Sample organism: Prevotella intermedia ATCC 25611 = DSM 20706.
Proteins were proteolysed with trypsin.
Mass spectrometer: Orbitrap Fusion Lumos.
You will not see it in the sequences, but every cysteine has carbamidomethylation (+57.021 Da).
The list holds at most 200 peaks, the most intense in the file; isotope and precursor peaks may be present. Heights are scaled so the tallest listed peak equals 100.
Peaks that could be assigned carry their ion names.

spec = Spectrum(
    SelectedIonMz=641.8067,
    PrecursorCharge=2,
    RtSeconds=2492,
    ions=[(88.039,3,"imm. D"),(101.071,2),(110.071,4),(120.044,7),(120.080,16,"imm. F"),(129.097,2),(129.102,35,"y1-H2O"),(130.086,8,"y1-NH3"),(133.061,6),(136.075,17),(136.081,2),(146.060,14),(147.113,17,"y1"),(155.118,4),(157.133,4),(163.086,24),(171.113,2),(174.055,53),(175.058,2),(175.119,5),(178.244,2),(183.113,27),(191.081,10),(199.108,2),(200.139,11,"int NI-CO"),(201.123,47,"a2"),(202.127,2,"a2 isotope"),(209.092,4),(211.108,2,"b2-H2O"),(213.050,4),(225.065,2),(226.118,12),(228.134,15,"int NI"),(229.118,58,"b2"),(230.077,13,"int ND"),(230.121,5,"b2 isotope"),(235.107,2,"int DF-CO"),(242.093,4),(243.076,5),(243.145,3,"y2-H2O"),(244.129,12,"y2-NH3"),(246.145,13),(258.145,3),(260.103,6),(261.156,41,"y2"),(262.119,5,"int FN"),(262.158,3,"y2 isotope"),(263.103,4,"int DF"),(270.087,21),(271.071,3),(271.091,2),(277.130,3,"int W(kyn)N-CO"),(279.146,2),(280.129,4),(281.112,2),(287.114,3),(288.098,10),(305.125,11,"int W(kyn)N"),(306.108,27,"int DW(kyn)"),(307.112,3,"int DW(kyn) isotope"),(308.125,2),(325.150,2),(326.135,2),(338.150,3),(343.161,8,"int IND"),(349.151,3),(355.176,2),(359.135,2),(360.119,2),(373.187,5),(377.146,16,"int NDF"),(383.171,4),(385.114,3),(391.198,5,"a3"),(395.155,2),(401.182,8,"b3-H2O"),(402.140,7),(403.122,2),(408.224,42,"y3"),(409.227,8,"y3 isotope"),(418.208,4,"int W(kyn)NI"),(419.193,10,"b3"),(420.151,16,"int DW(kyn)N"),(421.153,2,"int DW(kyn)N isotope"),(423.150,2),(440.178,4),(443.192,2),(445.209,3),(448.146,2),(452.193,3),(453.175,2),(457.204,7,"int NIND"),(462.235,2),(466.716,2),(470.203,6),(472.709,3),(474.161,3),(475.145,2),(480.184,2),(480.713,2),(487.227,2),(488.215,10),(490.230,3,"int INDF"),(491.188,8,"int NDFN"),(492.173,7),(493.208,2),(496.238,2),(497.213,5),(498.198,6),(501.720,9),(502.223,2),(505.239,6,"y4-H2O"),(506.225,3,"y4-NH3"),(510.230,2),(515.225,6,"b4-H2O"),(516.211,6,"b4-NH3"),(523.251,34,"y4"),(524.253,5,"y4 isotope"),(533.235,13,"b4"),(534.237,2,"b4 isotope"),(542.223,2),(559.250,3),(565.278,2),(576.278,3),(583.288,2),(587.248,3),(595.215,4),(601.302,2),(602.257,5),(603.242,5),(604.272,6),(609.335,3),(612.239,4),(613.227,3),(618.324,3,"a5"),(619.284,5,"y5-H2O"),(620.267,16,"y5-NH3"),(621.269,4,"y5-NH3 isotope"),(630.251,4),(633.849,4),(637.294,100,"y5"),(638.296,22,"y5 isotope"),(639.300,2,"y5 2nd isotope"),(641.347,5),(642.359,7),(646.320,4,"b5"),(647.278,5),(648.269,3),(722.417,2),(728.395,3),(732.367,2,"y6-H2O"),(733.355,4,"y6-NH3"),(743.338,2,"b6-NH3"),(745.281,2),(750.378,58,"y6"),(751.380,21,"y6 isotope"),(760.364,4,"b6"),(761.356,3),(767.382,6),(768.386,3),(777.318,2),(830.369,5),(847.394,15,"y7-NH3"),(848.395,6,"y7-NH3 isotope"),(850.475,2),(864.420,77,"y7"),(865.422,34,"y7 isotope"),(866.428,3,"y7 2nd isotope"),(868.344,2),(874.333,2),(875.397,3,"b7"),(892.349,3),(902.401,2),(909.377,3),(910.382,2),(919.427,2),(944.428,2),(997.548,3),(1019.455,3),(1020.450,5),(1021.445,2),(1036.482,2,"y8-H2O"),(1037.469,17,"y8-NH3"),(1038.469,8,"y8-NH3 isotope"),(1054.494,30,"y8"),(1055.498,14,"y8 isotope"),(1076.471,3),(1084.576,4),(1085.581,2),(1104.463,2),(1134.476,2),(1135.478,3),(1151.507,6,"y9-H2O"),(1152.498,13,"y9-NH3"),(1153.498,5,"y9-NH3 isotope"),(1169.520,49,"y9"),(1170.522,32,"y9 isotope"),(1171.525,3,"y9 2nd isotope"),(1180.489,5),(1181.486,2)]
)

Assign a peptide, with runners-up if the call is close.
IDW(kyn)NINDFNK
Match confidence: 0.90

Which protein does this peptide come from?
Cell envelope biogenesis protein OmpA (CTM62_09110, A0A2D3L8F9), residues 367 to 376 (other genes whose proteins hold it: 12).

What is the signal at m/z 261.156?
The peak at m/z 261.156 is assigned to y2, which represents the last 2 residues (NK), charge 1+.